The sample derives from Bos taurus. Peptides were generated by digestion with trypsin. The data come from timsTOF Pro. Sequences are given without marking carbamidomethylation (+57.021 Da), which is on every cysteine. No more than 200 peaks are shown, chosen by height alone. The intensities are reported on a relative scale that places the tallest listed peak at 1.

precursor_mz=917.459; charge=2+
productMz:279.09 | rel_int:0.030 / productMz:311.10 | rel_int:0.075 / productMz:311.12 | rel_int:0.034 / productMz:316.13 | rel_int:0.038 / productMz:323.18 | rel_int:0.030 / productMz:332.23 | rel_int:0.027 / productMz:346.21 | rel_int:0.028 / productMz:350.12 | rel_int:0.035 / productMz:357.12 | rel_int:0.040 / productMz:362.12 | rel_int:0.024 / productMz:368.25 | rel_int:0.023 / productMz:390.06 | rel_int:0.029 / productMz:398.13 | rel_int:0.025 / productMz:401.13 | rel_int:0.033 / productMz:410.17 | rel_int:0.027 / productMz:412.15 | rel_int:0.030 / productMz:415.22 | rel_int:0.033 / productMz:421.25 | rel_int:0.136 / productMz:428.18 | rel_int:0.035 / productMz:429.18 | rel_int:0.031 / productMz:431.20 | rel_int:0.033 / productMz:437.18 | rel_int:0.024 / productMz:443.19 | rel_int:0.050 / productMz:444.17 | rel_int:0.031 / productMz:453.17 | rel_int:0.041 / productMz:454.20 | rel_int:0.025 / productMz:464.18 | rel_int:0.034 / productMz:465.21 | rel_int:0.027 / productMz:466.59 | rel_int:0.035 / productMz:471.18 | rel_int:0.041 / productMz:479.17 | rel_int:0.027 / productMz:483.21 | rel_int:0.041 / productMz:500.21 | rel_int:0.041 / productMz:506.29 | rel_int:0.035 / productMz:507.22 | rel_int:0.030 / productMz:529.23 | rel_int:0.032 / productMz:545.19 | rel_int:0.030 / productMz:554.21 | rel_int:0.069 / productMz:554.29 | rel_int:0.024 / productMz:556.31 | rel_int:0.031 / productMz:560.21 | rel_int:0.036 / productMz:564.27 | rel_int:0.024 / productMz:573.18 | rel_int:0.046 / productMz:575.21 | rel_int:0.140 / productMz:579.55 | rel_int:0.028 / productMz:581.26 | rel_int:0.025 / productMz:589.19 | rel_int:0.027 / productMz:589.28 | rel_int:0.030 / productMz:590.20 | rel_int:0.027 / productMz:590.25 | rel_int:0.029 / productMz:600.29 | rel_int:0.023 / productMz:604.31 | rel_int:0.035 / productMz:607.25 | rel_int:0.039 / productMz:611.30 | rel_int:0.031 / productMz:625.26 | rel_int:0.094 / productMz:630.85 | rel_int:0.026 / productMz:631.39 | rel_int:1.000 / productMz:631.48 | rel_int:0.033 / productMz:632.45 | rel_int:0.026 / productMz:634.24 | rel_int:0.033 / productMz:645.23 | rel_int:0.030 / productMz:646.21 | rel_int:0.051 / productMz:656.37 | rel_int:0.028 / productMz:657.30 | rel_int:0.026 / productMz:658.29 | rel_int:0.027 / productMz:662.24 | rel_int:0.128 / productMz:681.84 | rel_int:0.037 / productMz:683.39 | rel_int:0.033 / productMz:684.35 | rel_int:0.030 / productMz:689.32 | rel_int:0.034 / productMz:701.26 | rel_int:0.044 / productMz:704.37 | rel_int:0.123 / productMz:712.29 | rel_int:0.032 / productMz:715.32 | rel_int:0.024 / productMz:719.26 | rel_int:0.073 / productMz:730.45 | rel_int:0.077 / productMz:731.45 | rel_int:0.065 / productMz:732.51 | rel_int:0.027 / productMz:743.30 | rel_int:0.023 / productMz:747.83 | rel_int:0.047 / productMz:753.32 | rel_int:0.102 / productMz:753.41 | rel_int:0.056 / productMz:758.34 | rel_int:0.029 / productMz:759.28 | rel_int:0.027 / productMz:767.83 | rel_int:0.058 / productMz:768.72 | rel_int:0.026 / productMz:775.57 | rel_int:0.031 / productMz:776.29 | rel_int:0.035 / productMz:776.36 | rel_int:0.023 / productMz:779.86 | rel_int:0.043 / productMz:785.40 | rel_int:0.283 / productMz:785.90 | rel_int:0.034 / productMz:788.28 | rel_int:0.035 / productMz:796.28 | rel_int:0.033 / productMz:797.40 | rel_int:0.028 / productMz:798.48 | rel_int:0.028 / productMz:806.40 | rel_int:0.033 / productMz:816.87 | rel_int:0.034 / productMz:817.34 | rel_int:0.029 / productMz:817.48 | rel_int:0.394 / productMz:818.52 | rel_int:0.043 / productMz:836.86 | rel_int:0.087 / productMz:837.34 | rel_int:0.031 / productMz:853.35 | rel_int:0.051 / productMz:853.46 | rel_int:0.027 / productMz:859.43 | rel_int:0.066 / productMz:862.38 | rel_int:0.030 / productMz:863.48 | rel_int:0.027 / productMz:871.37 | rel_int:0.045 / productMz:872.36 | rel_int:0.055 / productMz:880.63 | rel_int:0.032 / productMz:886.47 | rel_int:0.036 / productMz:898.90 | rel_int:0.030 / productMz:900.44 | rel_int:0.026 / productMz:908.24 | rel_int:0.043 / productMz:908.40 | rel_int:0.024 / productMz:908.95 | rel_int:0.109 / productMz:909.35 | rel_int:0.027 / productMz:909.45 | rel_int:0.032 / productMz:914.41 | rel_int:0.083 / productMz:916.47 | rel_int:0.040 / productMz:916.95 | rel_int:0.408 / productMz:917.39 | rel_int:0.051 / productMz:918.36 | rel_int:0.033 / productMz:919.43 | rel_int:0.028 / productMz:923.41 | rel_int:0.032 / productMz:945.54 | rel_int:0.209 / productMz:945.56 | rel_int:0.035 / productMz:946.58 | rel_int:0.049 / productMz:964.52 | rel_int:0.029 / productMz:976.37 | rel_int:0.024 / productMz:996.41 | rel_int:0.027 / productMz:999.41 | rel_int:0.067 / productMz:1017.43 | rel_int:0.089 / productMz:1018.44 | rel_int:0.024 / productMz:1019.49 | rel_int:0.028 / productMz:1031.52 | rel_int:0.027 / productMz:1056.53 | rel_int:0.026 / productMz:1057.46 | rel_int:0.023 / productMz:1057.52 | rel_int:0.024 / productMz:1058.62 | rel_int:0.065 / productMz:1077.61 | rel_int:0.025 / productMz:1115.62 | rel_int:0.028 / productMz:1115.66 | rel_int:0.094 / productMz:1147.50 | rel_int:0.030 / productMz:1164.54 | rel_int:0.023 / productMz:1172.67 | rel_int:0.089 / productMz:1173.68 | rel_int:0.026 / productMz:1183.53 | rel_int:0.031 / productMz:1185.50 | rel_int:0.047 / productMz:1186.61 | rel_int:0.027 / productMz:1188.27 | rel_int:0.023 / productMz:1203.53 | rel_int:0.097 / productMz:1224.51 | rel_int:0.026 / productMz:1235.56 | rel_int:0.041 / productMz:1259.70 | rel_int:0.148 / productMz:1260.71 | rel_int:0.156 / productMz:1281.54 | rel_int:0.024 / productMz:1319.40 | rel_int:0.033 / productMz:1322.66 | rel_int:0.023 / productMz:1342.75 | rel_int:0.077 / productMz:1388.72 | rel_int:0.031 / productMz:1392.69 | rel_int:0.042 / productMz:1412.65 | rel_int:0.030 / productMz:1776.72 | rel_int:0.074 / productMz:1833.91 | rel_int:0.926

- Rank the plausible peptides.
  TYYM[Oxidation]SGGLQSVPIVFR
Estimated probability: 99%

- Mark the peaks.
  311.10 = YM[Oxidation] internal, 398.13 = YM[Oxidation]S internal, 410.17 = b3-H2O, 421.25 = y3, 428.18 = b3, 575.21 = b4, 631.39 = y5, 662.24 = b5, 701.26 = b6-H2O, 712.29 = b7-CH4SO, 719.26 = b6, 730.45 = y6, 731.45 = y6 isotope, 753.41 = y14-CH4SO++, 776.29 = b7, 785.40 = y14++, 785.90 = y14++ isotope, 817.48 = y7, 871.37 = b8-H2O, 908.95 = precursor-NH3++, 909.45 = precursor-NH3++ isotope, 945.54 = y8, 999.41 = b9-H2O, 1017.43 = b9, 1058.62 = y9, 1115.66 = y10, 1172.67 = y11, 1185.50 = b11-H2O, 1203.53 = b11, 1259.70 = y12, 1260.71 = y12 isotope, 1388.72 = y13-H2O, 1833.91 = precursor

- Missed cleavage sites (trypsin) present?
  It has none.

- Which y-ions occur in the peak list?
  y3, y5, y6, y7, y8, y9, y10, y11, y12 and y14.